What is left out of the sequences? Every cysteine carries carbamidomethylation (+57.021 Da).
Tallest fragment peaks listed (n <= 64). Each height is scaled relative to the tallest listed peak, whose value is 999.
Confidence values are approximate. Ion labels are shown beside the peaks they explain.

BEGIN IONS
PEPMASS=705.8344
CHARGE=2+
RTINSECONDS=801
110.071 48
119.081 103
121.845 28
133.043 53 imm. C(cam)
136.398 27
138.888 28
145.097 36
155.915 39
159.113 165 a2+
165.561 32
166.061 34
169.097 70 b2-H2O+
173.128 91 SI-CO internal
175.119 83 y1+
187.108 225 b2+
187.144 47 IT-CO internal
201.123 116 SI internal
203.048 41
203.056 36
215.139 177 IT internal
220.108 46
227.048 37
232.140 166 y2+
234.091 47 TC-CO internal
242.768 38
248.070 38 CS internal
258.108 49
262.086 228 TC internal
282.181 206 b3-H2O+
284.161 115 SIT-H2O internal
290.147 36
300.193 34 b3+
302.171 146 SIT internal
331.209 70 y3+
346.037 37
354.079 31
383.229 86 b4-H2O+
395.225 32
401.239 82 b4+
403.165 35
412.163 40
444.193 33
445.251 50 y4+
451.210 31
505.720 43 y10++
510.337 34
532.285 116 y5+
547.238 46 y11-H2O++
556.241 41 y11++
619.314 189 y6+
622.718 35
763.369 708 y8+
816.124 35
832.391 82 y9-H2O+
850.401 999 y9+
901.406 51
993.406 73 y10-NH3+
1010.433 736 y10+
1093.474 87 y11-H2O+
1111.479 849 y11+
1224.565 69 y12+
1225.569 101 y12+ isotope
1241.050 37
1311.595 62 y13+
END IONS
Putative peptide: VSITCSGSSSNVGR, 99%
Modifications: only the fixed ones
Theoretical neutral mass: 1409.6569 Da
Intensity explained: 86%

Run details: Digest: trypsin. Analysis was carried out on Q Exactive.